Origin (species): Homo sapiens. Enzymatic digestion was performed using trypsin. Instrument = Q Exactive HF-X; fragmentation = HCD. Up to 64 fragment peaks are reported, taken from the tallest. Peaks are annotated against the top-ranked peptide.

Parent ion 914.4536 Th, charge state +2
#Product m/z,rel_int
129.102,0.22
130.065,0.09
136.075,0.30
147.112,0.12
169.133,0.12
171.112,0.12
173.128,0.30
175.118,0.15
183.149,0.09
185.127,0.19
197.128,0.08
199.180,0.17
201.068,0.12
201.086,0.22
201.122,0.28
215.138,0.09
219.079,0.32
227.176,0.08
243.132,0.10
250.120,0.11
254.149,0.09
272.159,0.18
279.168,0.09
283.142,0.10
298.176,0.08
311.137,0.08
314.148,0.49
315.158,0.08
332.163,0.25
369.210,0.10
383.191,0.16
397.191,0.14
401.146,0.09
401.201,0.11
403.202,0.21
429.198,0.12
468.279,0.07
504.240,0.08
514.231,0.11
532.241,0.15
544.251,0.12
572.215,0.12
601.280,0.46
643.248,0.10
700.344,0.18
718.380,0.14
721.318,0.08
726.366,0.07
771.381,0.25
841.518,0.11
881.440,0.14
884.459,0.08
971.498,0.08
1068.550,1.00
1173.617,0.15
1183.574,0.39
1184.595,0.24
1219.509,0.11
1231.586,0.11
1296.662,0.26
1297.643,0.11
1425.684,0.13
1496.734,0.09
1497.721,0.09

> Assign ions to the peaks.
* 147.112 = y1 +K
* 250.120 = y2 +C
* 397.191 = y3 +F
* 544.251 = y4 +F
* 601.280 = y5 +G
* 700.344 = y6 +V
* 771.381 = y7 +A
* 884.459 = y8 +I
* 971.498 = y9 +S
* 1068.550 = y10 +P
* 1183.574 = y11 +D
* 1296.662 = y12 +L
* 1425.684 = y13 +E
* 1496.734 = y14 +A
* 219.079 = b2 +MS
* 332.163 = b3 +I
* 403.202 = b4 +A
* 532.241 = b5 +E
* 129.102 = y1-H2O
* 201.068 = b2-H2O
* 314.148 = b3-H2O
* 514.231 = b5-H2O
* 171.112 = internal-AV
* 173.128 = internal-SI-CO
* 185.127 = internal-IA
* 201.086 = internal-AE
* 201.122 = internal-SI
* 215.138 = internal-EL-CO
* 243.132 = internal-EL
* 254.149 = internal-SIA-H2O
* 272.159 = internal-SIA
* 298.176 = internal-PSI
* 369.210 = internal-PSIA
* 401.201 = internal-SIAE
* 429.198 = internal-AELD
* 468.279 = internal-PSIAV

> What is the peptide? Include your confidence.
MSIAELDPSIAVGFFCK
Reliability: 0.99

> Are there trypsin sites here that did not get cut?
No, none.

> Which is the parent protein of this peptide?
Cysteine protease ATG4B (ATG4B, Q9Y4P1), residues 308 to 324.

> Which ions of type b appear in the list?
b2, b3, b4 and b5.

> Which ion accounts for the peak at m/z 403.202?
Peak m/z 403.202 -> b4: the first 4 residues (MSIA), charge 1+.